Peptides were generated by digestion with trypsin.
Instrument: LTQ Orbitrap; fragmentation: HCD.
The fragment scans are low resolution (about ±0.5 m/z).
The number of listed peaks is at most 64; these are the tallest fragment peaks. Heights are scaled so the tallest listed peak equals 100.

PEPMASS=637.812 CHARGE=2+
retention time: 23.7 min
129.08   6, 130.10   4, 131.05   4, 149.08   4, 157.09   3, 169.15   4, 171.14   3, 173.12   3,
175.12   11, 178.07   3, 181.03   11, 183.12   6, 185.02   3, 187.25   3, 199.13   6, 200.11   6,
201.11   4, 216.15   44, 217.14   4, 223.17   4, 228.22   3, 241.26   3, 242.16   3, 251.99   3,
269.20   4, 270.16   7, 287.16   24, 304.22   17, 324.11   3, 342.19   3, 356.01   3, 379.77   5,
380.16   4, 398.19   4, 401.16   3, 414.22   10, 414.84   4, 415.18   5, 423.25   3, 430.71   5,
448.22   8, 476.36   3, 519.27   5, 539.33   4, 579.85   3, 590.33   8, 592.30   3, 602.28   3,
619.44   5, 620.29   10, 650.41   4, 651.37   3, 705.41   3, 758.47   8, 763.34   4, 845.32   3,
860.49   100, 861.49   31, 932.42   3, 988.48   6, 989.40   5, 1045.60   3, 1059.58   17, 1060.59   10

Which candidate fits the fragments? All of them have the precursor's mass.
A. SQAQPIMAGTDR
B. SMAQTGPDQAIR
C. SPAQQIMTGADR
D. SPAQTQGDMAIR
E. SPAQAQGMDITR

Answer: A (SQAQPIMAGTDR).

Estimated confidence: 0.99
Explained peaks: 157.09 y(1)-H2O; 175.12 y(1); 199.13 b(2)-NH3; 216.15 b(2); 269.20 b(3)-H2O; 270.16 b(3)-NH3; 287.16 b(3); 398.19 b(4)-NH3; 430.71 y(8)²⁺; 448.22 y(4); 519.27 y(5); 763.34 y(7); 860.49 y(8); 861.49 y(8) M+1; 988.48 y(9); 1059.58 y(10); 1060.59 y(10) M+1